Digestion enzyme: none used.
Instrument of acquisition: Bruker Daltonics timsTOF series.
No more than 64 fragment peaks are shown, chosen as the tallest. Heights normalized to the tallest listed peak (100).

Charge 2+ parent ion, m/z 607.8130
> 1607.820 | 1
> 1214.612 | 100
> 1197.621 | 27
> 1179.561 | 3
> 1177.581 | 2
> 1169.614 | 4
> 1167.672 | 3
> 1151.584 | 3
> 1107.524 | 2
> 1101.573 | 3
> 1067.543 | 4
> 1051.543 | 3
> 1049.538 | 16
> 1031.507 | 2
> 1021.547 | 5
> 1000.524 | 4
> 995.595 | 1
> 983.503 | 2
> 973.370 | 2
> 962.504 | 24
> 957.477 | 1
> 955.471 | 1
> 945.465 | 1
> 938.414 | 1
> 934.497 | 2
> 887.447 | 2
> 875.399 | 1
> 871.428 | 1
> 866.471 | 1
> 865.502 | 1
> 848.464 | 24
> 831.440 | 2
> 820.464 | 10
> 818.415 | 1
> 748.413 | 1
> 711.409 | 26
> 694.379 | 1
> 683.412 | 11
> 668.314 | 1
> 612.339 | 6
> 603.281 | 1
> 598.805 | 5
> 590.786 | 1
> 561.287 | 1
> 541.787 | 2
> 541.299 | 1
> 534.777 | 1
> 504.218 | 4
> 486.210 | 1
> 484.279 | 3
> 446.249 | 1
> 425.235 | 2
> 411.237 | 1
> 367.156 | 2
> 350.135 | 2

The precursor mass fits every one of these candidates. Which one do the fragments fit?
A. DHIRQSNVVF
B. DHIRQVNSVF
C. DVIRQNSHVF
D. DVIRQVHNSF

The answer is D. How many b and y ions match? 3 for A, 3 for B, 6 for C and 11 for D.

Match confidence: 0.99
Ion assignments:
367.156: y(3)
504.218: y(4)
603.281: y(5)
887.447: y(7)
1000.524: y(8)
484.279: b(4)
612.339: b(5)
711.409: b(6)
848.464: b(7)
962.504: b(8)
1049.538: b(9)
350.135: y(3)-NH3
486.210: y(4)-H2O
983.503: y(8)-NH3
541.299: y(9)-H2O++
541.787: y(9)-NH3++
694.379: b(6)-NH3
831.440: b(7)-NH3
945.465: b(8)-NH3
683.412: a(6)
820.464: a(7)
1021.547: a(9)
598.805: precursor-H2O++
1214.612: precursor